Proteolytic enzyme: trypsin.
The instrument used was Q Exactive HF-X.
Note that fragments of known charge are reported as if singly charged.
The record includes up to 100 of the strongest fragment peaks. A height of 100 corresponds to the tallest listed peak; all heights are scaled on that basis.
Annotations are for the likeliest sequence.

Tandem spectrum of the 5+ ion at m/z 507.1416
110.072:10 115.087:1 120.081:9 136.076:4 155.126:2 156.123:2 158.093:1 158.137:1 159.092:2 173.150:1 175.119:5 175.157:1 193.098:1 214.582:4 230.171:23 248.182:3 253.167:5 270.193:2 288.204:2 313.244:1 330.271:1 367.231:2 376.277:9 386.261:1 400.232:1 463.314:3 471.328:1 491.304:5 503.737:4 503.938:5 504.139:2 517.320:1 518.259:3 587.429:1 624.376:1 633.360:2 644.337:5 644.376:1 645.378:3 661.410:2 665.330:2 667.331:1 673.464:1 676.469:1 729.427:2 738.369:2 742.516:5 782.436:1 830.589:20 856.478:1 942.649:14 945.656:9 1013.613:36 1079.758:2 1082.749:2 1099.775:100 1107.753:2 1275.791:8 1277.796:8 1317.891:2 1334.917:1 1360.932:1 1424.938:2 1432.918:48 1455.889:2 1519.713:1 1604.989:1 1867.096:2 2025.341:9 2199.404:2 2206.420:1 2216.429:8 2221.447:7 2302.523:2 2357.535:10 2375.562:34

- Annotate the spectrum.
  1099.775	y5+
1432.918	b6+
230.171	cleaved tag
830.589	y3+
376.277	y1+
503.938	precursor-NH3^5 isotope
136.076	immonium Y
503.737	precursor-NH3^5
1107.753	b3+
504.139	precursor-NH3^5 2nd isotope
1079.758	a3+
270.193	internal-LR
1082.749	y5-NH3+
1424.938	y8+
1317.891	b5+
587.429	b1+

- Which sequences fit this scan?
  [TMT6plex]-K[TMT6plex]YK[TMT6plex]PLDLRPK[TMT6plex]K[TMT6plex]
Estimated confidence: 0.99